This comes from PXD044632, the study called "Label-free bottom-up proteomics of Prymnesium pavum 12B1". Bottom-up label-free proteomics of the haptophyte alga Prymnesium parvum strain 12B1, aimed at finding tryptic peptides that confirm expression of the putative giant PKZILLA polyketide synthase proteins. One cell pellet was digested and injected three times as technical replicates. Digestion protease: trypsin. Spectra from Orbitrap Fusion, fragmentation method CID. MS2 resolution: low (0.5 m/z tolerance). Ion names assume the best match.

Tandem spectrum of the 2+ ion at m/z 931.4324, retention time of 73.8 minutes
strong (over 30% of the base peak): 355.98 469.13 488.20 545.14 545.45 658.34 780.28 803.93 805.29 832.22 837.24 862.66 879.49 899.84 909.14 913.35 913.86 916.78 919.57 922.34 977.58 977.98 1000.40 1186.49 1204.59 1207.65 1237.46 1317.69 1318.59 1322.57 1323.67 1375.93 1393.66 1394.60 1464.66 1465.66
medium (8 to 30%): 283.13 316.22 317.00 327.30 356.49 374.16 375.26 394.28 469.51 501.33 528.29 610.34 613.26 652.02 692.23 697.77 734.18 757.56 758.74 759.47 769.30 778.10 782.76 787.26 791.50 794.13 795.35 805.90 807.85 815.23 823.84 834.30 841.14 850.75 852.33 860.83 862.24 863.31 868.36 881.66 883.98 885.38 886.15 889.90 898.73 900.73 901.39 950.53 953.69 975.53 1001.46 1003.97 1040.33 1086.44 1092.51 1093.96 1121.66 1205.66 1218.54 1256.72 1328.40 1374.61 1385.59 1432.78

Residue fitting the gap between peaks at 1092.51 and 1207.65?
The difference is 115.14, which corresponds to aspartate (D), residue mass 115.03.

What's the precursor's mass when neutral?
The value is 1860.850 Da, the product of (m/z − 1.00728) and 2.

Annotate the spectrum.
317.00 is y3, 327.30 is b4, 374.16 is y4, 469.13 is b6, 488.20 is y6, 528.29 is y7-17, 545.45 is y7, 658.34 is y8, 803.93 is y18^2, 805.29 is y9, 862.66 is y10, 885.38 is b10, 922.34 is precursor-18^2, 977.58 is y11, 1000.40 is b11, 1001.46 is b11 M+1, 1092.51 is y12, 1204.59 is b13, 1205.66 is b13 M+1, 1207.65 is y13, 1317.69 is b14, 1318.59 is b14 M+1, 1322.57 is y14, 1323.67 is y14 M+1, 1374.61 is b15, 1393.66 is y15, 1394.60 is y15 M+1, 1464.66 is y16, 1465.66 is y16 M+1

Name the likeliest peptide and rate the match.
LAAAAAADDDDGFLGGGGAAR
Certainty: 99%
Not ruled out: nothing close

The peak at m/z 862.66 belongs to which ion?
m/z 862.66 is due to y10, that is, the last 10 residues (GFLGGGGAAR), charge 1+.

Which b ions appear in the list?
b4, b6, b10, b11, b13, b14 and b15.

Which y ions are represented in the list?
y3, y4, y6, y7, y8, y9, y10, y11, y12, y13, y14, y15, y16 and y18.